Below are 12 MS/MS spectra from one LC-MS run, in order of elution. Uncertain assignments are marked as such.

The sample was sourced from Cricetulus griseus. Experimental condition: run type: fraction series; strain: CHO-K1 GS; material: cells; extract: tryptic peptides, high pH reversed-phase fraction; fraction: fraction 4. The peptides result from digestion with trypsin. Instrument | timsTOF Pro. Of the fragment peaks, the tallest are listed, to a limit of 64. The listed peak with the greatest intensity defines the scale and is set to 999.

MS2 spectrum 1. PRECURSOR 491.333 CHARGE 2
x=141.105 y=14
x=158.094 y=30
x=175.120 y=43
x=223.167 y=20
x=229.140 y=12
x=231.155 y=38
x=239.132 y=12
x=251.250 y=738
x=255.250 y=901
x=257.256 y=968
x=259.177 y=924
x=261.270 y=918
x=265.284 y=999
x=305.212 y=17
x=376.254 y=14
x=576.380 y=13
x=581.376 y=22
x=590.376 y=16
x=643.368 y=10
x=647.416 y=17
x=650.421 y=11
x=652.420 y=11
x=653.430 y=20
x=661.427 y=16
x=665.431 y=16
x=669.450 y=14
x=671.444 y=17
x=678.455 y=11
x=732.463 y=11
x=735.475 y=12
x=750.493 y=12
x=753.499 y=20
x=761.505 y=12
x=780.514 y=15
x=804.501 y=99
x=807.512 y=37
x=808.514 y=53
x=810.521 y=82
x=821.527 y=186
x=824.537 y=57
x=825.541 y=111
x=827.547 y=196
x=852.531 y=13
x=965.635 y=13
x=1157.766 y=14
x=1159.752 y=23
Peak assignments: no assignments
Putative peptide: no peptide assigned

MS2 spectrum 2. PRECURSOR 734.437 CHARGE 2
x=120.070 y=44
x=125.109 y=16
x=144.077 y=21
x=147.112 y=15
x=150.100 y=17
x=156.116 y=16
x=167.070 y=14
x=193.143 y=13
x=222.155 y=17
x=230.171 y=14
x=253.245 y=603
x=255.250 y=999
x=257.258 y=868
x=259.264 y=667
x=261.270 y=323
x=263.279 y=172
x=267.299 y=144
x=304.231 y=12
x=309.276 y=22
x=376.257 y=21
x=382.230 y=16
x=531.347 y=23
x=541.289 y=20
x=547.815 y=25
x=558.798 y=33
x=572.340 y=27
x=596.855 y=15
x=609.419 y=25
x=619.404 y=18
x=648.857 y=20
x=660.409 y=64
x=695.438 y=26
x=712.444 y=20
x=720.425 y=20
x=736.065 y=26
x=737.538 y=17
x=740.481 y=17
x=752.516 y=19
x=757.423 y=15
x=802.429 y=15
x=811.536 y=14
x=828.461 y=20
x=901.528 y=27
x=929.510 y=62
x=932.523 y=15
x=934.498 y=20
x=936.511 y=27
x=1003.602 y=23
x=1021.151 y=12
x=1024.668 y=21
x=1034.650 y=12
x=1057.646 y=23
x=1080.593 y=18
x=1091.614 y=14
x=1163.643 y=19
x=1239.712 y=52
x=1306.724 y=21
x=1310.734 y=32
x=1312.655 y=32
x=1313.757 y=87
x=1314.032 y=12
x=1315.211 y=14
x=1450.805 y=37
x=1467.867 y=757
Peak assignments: no assignments
Putative peptide: no peptide assigned

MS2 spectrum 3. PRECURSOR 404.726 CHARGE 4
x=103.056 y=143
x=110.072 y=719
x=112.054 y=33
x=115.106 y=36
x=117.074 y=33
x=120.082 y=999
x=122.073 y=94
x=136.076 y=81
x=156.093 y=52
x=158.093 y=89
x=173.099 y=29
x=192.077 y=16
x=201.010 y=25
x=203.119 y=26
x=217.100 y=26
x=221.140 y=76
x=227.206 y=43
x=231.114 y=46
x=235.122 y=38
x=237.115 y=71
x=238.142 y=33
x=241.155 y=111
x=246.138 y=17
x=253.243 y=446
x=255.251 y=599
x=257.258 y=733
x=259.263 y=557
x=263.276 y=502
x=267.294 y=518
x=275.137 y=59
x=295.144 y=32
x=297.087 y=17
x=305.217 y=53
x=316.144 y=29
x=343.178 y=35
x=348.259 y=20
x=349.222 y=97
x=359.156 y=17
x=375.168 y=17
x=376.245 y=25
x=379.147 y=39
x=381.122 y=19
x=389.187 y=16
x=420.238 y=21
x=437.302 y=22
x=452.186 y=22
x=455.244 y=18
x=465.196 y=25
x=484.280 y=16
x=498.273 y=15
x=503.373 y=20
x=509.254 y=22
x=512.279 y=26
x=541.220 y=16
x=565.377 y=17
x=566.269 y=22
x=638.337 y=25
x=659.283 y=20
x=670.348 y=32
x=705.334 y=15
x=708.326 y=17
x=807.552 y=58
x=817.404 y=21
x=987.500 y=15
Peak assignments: no assignments
Putative peptide: no reliable match

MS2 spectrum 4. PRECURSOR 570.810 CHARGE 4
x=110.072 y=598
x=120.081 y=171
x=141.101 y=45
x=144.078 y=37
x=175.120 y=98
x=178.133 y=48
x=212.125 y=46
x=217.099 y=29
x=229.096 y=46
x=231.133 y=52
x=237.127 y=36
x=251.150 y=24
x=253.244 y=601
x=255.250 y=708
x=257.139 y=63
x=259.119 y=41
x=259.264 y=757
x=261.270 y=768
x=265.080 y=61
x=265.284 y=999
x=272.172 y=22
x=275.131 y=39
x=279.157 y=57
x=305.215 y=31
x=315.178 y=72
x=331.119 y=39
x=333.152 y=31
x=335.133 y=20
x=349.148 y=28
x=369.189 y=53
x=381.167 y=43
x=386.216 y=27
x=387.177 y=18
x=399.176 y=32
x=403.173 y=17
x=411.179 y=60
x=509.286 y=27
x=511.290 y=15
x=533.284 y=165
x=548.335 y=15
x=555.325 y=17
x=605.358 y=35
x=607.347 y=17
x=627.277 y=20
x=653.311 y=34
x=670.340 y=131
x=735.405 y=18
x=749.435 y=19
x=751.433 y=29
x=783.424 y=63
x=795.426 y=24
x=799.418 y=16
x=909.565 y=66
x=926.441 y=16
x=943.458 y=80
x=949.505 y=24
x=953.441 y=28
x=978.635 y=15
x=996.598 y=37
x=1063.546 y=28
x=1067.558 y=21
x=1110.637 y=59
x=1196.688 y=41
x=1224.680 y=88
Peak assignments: no assignments
Putative peptide: no confident match

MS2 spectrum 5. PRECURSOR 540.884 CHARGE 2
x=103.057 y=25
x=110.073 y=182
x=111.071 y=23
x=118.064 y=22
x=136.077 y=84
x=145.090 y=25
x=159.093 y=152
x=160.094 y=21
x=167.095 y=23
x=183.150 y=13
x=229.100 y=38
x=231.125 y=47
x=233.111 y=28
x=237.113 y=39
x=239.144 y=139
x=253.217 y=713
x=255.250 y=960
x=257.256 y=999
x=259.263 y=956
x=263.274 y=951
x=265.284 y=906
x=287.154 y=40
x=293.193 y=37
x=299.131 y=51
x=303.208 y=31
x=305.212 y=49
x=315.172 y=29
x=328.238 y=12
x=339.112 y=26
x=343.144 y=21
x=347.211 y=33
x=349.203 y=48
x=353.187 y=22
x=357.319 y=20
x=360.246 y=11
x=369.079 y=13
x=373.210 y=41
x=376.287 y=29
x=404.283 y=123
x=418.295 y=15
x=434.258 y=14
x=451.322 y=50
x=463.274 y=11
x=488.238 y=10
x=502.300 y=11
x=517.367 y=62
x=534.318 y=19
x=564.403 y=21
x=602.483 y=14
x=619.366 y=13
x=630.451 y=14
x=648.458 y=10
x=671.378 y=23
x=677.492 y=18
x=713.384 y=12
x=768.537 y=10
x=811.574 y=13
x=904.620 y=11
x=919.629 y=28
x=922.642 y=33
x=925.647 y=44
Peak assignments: no assignments
Putative peptide: none found

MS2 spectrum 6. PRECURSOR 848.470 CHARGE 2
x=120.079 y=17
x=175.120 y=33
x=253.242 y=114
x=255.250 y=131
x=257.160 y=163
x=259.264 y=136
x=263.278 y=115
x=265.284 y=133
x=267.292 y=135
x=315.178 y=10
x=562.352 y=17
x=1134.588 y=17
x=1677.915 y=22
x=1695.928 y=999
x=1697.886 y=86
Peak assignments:
175.120,y1 +R
1134.588,y11
562.352,b3 +[TMTpro]-GSL
257.160,y2-NH3
1695.928,prec
120.079,imm F
Putative peptide: [TMTpro]-GSLPTSGNISGFVR - 60%; else something unlisted - 40%

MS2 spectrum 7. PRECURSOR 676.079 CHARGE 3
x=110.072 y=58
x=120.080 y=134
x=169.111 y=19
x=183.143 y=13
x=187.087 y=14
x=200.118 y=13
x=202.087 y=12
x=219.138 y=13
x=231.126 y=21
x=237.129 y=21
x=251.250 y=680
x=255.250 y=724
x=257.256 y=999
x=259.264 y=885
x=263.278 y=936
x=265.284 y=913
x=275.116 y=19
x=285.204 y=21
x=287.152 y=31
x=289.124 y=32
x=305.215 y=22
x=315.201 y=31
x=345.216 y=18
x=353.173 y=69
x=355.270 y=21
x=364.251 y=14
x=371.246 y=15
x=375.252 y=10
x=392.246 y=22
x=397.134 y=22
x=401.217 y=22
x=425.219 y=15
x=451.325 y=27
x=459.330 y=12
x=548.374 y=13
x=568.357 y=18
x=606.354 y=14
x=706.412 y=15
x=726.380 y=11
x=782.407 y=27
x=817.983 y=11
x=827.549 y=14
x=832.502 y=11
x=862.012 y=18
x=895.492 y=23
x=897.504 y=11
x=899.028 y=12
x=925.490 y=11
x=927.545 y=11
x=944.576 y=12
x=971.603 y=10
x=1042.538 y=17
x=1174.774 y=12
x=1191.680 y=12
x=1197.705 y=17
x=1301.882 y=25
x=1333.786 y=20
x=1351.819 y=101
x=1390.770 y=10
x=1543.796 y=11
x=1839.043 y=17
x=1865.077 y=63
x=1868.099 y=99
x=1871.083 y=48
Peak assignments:
451.325,y1 +K[TMTpro]
817.983,y9²⁺
392.246,b1 +[TMTpro]-S
782.407,b5
895.492,b6 +L
1042.538,b7 +F
364.251,a1
120.080,imm F
305.215,cleaved tag
Putative peptide: [TMTpro]-SGFEGLFTK[TMTpro]K[TMTpro] - 35%; else something unlisted - 65%

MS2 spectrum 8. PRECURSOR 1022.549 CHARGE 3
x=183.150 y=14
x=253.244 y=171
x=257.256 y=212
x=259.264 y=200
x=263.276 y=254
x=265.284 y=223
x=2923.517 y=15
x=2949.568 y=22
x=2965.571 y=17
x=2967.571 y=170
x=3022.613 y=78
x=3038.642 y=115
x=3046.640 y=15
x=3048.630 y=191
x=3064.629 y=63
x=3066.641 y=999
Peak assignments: no assignments
Putative peptide: unknown

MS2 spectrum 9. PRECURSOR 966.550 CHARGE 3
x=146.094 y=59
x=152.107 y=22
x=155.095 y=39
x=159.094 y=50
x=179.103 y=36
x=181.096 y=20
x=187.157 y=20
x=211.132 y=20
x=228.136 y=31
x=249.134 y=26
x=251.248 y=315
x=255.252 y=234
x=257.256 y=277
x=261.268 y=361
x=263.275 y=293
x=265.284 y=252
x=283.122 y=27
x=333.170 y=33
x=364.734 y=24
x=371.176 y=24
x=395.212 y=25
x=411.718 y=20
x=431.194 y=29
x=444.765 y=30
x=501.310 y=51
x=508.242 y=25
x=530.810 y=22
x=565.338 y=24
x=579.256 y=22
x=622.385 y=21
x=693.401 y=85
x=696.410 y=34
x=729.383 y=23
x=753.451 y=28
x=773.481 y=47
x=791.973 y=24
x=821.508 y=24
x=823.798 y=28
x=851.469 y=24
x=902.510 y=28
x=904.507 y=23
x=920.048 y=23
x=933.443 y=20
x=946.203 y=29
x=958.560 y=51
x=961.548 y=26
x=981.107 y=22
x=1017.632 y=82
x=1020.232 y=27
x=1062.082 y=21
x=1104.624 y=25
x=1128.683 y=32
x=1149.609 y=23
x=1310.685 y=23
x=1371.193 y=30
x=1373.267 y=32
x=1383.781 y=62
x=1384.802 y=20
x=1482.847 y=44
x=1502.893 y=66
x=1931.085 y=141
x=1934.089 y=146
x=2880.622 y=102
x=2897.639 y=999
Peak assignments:
821.508,y4
958.560,y5 +H
1383.781,y9
1482.847,y10 +V
773.481,b4
1128.683,b7 +NLQ
2897.639,prec
159.094,imm W
Putative peptide: [TMTpro]-LQQVNLQWTVPNLTHQELK[TMTpro] - 80%; else something unlisted - 20%

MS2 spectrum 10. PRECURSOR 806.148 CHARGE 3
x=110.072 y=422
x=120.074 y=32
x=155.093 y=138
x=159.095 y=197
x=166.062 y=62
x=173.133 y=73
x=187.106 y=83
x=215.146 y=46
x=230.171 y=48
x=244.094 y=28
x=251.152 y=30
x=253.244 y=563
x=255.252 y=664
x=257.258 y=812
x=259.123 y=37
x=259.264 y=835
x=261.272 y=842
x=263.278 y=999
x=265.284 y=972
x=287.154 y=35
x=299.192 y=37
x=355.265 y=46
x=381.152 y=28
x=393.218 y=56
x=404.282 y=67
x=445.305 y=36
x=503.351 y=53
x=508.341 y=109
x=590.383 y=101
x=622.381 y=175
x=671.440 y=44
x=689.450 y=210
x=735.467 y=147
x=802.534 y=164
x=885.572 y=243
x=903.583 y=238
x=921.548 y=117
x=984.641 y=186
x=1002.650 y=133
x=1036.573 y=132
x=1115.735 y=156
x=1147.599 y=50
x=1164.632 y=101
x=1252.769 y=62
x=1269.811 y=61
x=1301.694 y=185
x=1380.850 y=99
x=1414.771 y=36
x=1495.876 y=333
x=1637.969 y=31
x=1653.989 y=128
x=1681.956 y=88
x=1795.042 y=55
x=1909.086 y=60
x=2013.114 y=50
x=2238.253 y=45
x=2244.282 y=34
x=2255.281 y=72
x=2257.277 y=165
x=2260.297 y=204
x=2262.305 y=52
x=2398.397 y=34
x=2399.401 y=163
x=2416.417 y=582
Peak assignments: no assignments
Putative peptide: no peptide assigned

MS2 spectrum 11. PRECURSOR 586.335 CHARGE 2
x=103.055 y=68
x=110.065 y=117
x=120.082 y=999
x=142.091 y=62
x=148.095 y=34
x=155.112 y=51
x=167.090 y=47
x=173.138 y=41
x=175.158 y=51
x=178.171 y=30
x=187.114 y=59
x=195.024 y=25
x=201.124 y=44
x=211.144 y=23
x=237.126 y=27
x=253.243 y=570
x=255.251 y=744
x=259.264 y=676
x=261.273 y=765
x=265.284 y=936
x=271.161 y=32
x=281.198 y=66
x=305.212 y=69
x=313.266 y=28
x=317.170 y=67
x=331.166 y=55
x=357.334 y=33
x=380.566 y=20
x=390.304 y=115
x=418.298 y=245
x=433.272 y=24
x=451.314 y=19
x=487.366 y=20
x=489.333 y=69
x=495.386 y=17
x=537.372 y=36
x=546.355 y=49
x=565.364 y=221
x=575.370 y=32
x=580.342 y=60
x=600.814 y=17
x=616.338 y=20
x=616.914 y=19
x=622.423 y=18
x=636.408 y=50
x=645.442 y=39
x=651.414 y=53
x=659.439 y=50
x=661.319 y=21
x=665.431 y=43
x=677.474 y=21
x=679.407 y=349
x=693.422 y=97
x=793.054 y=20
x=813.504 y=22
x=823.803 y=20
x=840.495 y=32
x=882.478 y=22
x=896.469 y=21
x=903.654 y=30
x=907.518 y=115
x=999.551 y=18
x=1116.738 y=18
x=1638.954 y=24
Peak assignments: no assignments
Putative peptide: no confident match

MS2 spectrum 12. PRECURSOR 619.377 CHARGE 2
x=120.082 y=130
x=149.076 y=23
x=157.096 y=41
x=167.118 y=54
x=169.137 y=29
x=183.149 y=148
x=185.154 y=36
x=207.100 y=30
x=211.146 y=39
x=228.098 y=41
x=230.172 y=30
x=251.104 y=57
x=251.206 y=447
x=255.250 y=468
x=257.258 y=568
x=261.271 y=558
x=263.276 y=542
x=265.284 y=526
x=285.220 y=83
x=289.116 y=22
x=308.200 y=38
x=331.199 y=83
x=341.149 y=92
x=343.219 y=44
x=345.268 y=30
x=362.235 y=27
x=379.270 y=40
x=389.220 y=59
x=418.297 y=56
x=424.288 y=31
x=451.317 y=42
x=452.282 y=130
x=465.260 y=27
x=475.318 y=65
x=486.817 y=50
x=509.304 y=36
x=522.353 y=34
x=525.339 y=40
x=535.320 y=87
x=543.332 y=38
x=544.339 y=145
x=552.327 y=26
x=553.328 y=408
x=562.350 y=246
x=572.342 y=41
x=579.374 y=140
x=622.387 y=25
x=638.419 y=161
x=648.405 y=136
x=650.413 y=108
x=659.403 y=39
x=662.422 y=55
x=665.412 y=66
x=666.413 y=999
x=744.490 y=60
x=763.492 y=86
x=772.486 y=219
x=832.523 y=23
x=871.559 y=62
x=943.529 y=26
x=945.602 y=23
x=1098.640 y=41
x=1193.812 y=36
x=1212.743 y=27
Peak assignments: no assignments
Putative peptide: no confident match